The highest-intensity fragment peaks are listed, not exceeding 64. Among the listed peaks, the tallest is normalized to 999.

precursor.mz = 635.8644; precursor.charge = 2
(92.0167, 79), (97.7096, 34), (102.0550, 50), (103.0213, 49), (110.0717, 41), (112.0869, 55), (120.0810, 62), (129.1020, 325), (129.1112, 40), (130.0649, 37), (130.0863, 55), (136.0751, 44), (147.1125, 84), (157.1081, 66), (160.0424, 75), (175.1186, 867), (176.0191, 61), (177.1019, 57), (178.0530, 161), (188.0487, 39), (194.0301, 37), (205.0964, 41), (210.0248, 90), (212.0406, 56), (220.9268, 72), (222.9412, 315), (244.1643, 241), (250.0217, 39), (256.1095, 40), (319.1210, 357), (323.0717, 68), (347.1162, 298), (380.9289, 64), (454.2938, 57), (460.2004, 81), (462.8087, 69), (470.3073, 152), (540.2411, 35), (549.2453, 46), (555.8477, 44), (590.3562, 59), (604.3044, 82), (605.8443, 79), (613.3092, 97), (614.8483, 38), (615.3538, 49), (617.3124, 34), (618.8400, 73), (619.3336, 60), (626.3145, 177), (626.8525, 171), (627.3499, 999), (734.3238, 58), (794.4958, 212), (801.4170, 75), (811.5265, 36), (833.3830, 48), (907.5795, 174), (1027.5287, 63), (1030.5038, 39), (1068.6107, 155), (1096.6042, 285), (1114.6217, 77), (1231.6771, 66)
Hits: {"C(+57.02)WLGKRPVVR": "99%"}
Elemental formula: C57H95N19O12S
Bonds covered: 5 of 9
Protein: Large ribosomal subunit protein uL2cz/uL2cy (rpl2-A, P56791)
Location: 210-219
Measured neutral mass: 1269.714 Da
Stretches of unproven order: G4-R6, P7-V9
Ion assignments: 112.0869 Imm-R-17, 129.1112 Imm-R, 157.1081 y(1)-18, 175.1186 y(1), 319.1210 a(2), 347.1162 b(2), 454.2938 y(8)-17^2+, 460.2004 b(3), 462.8087 y(8)^2+, 470.3073 y(4), 555.8477 y(9)^2+, 626.8525 prec-18^2+, 627.3499 prec-17^2+, 794.4958 y(7)-17, 801.4170 b(6), 811.5265 y(7), 907.5795 y(8)-17, 1068.6107 a(9), 1096.6042 b(9)

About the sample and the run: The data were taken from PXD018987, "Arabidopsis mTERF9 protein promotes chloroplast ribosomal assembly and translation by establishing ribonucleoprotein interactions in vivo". Taxonomy: Arabidopsis thaliana. What were the spectra measured on? Q Exactive.